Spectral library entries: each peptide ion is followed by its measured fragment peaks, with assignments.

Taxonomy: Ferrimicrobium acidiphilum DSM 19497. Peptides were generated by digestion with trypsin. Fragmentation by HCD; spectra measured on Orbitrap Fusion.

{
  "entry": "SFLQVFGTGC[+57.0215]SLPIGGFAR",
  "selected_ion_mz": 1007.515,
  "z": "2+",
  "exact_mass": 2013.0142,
  "m_z": [1439.711,1292.644,717.409,1538.784,1134.574,173.384,1235.629,348.193,917.516,476.249,242.150,1432.276,575.322,235.109,720.377,602.910,630.385,386.897,207.581,451.614,263.939,228.841],
  "I": [10000,7715,5479,3733,2839,2059,1956,1541,1414,1379,1213,1142,1119,1028,1019,879,863,859,843,797,760,759],
  "ann": ["y14","y13","y7","y15","y11","","y12","b3","y9","b4","int LQ","","b5","b2","","","","","","","",""]
}
Match confidence: 99%

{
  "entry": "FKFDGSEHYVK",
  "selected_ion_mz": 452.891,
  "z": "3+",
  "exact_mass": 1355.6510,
  "m_z": [129.102,120.081,541.253,587.334,537.801,961.509,934.430,481.259,819.404,622.854,185.129,935.417,157.133,605.801,847.467,605.301,410.204,173.402,532.248,147.113,467.717,409.245,185.165,276.171,546.306,675.337,235.108,263.103,719.405,529.290,673.279,398.196,403.871,836.320,503.329,472.747,424.240,284.198,596.783,936.400,482.710,574.228,173.384,475.223,398.526,474.717,130.086,596.297,1081.486,556.750,528.795,213.160,231.149,175.119,463.735,788.325,944.479,228.134,246.181,762.369,171.113,447.216,676.350,703.471,136.076,689.254,526.245,441.216,948.429,790.445,801.378,423.242,578.816,664.312,400.200,720.394,217.097,401.694,525.750,173.129,381.696,126.857,153.576,120.071],
  "I": [10000,6748,5439,4319,4165,4033,3838,3699,3306,2573,2017,2015,1793,1793,1722,1700,1671,1665,1470,1456,1420,1410,1255,1245,1176,1101,1082,1013,977,958,919,844,818,781,778,776,774,768,762,718,649,649,622,619,608,585,583,568,559,535,524,521,518,517,508,503,494,487,485,477,474,472,467,466,463,459,459,455,430,420,420,382,380,369,369,368,364,343,336,313,307,256,237,226],
  "ann": ["y1-H2O","imm F","y9(2+)","","","","y8","","y7","","","","","y10(2+) iso1","","y10(2+)","y7(2+)","","y9-H2O(2+)","y1","y8(2+)","y3","","b2","y4","y5","","","","","","","y10(3+)","","","","","","b10-H2O(2+)","","","","","b8(2+) iso1","","b8(2+)","y1-NH3","y10-H2O(2+)","y9","","","","","","","","","","y2","y6","","precursor-NH3(3+)","","","imm Y","","","","b8","","y7-H2O","b3","","b6-H2O","int HYV","","","y7-NH3(2+)","","","y6(2+)","","",""]
}
Match confidence: 99%

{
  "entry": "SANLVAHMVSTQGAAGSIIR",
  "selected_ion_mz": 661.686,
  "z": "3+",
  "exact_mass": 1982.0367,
  "m_z": [744.437,616.379,545.342,923.478,687.417,872.496,824.411,1060.576,1010.509,273.120,648.824,913.493,1093.546,855.466,386.204,799.430,992.498,427.747,488.320,693.369,912.994,448.245,538.278,1075.536,439.214,973.543,159.076,750.395,749.896,1024.551,1111.558,714.376,358.209,640.316,644.336,1043.552,765.407,230.114,175.119,1159.643,639.819,485.272,1290.685,666.343,1239.619,631.311,401.288,684.337,288.203,904.982,547.278,895.480,189.087,436.752,462.241,538.773,836.429,513.280,755.353,1296.636,906.454,468.247,200.139,317.146,299.135,630.813,209.103,308.172,854.433,340.144,644.006,650.342,650.017,556.299,676.336,228.134,904.478,512.781,171.076,611.307,852.442,781.919,847.955,812.381,1221.598,212.103,675.338,982.495,505.759,526.252,487.276,440.244,496.753,954.482,546.784,625.314,287.135,439.730,651.368,508.235],
  "I": [10000,5488,5352,3442,2194,1969,1729,1459,1229,1112,972,921,878,876,842,823,815,781,773,753,712,684,600,598,524,521,518,482,481,481,428,423,422,415,414,410,407,405,396,394,367,358,343,317,317,316,309,309,304,299,296,290,275,262,259,249,244,242,240,236,234,224,221,219,219,214,213,208,205,201,199,199,194,194,190,189,189,187,182,181,177,176,173,169,169,167,164,162,160,160,160,159,157,154,153,152,150,149,149,148],
  "ann": ["y8","y6","y5","b9","y7","y9","b8","y11","b10","b3","b13(2+)","y18(2+) iso1","b11-H2O","y9-NH3","b4","y16(2+)","b10-H2O","y9-H2O(2+)","y4","b7","y18(2+)","","","","int VAHM","y10","b2","y15(2+) iso1","y15(2+)","","b11","y14(2+)","a4","b13-H2O(2+) iso1","","y11-NH3","","int TQ","y1","y12","b13-H2O(2+)","b5","y13","","b12","","y3","b14(2+)","y2","y18-NH3(2+) iso1","b11-H2O(2+)","a9","int ST","y9(2+)","b9(2+)","","","","","b13","b9-NH3","b5-NH3","int NL-CO","int STQ","int STQ-H2O","","int AH","int VAH","","int AHM","","","","","b7-NH3","int NL","y18-NH3(2+)","","int ST-H2O","b12-H2O(2+)","","","","","b12-H2O","int TQ-H2O","b14-H2O(2+)","","b10(2+)","","y10(2+)","","b10-H2O(2+)","","","","int TQG","","",""]
}
Match confidence: 99%

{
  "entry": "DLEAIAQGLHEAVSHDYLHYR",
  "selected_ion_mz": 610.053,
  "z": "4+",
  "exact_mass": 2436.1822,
  "m_z": [201.124,632.646,694.354,670.674,737.369,948.462,849.418,731.365,848.919,229.119,694.019,670.340,737.036,731.030,764.366,763.863,904.938,676.359,603.628,451.321,358.162,904.434,598.392,866.415,429.199,676.027,751.395,912.949,695.347,761.450,566.618,603.297,1005.510,714.044,566.282,502.240,606.334,713.696,201.090,157.133,1091.521,665.004,666.689,763.072,185.129,588.330,301.186,820.406,630.815,817.441,565.317,725.349,475.247,572.560,542.307,535.792,175.120,931.432,200.104,580.449,630.335,276.330,183.113],
  "I": [10000,8555,7300,6895,5757,5376,5181,4927,4363,4272,4048,3931,2563,2544,2458,2407,2167,2146,1989,1946,1919,1768,1743,1685,1647,1545,1533,1477,1390,1298,1296,1259,1248,1118,1110,1104,1044,884,807,804,776,748,748,710,707,706,683,668,630,617,614,611,610,583,574,568,567,559,495,488,474,424,421],
  "ann": ["a2","y16(3+)","y18(3+) iso1","y17(3+) iso1","y19(3+) iso1","y16(2+)","y14(2+) iso1","","y14(2+)","b2","y18(3+)","y17(3+)","y19(3+)","","y12(2+) iso1","y12(2+)","y15-NH3(2+) iso1","","","","b3","y15-NH3(2+)","","y6","b4","","y5","y15(2+)","","","y14(3+) iso1","","","","y14(3+)","y7(2+)","","","int EA","int AI-CO","","","","","int AI","y4","","y13(2+)","y10(2+)","","","","y3","","","","y1","","int AQ","","","",""]
}
Match confidence: 99%

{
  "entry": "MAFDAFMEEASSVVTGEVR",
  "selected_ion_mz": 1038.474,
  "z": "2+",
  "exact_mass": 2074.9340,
  "m_z": [1262.628,1393.665,1133.587,933.503,173.405,1004.543,1540.729,660.372,561.304,846.465,1090.580,334.140,1612.783,408.186,683.286,1726.805,460.247,1078.597,759.435,1611.796,313.114,1395.653,1443.236,497.237,1091.569,1727.787,1190.638,465.191,1089.571,1191.682,536.217,175.118,289.641,498.037,508.229,503.284,552.237,179.954,204.038,163.322],
  "I": [10000,9004,6191,6069,5425,5098,5000,3479,3218,2433,2279,1919,1726,1619,1616,1605,1549,1528,1522,1482,1429,1351,1348,1324,1292,1290,1262,1158,1107,1097,1089,1048,962,952,931,901,839,812,765,671],
  "ann": ["y12","y13","y11","y9","","y10","y14","y6","y5","y8","","int AFD","","","b6","y16","y4","","y7","y15","","","","","","","","","","","b5","y1","","","","","","","",""]
}
Match confidence: 99%